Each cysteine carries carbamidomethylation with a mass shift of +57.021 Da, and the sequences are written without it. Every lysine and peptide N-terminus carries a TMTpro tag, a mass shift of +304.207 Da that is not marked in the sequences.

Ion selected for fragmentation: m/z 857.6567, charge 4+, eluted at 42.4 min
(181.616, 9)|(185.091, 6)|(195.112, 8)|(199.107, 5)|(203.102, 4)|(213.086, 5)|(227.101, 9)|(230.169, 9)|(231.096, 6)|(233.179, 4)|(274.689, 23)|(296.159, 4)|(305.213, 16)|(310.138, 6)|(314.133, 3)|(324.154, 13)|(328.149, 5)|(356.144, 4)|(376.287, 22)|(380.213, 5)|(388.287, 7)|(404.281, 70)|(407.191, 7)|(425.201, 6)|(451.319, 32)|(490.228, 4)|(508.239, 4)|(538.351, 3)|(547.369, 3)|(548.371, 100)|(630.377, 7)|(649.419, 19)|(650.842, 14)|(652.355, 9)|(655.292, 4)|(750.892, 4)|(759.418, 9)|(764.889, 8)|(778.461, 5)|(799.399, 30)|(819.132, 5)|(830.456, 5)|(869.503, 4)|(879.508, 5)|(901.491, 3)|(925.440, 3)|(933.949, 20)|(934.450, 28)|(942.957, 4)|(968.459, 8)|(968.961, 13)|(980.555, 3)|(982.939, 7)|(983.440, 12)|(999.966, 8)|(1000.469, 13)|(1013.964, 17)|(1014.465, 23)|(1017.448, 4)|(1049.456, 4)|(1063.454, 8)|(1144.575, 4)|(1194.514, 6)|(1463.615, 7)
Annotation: 548.371: y2, 404.281: b1, 451.319: y1, 799.399: b12-H3PO4^2, 934.450: b15-H3PO4^2 iso1, 1014.465: b16-H3PO4^2 iso1, 274.689: y2^2, 376.287: a1, 933.949: b15-H3PO4^2, 649.419: y3, 1013.964: b16-H3PO4^2, 305.213: intact tag, 650.842: b9^2, 324.154: int(PPE), 983.440: b15^2 iso1, 759.418: b4, 227.101: int(PE), 652.355: y9^2, 764.889: b11^2, 195.112: int(PP), 630.377: b3, 982.939: b15^2, 185.091: int(TT-H2O), 425.201: int(PPET), 310.138: int(PET-H2O), 231.096: int(ET), 778.461: y4, 830.456: b5, 879.508: y5, 328.149: int(PET), 199.107: int(TP), 213.086: int(ET-H2O), 1144.575: b8, 655.292: int(PPETTE), 356.144: int(PEE), 203.102: int(TT), 901.491: b6, 980.555: y6
Candidate: VPEEAAQDRPMS(ph)PGDCPPETTETPK (confidence 99%)
Mods: phosphorylation on S12
Theoretical neutral mass: 3426.5970 Da
Explained intensity: 79%
Bond coverage: 16 of 24
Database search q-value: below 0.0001
Protein match: Probable splicing factor YJU2B (YJU2B, P13994)
Taxon: Homo sapiens
Precursor neutral mass: 3426.598 Da
Order taken from the database: P2-E3, Q7-D8, P10-M11, S12-D15, P17-E19

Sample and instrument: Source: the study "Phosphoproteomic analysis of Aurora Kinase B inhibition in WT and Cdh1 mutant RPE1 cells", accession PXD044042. The sample was taken from Homo sapiens. The sample: strain: RPE1; material: cells; tmt mix: wild type and Cdh1 mutant, barasertib and untreated. Enzyme: trypsin. Acquisition details: instrument Orbitrap Eclipse, fragmentation HCD.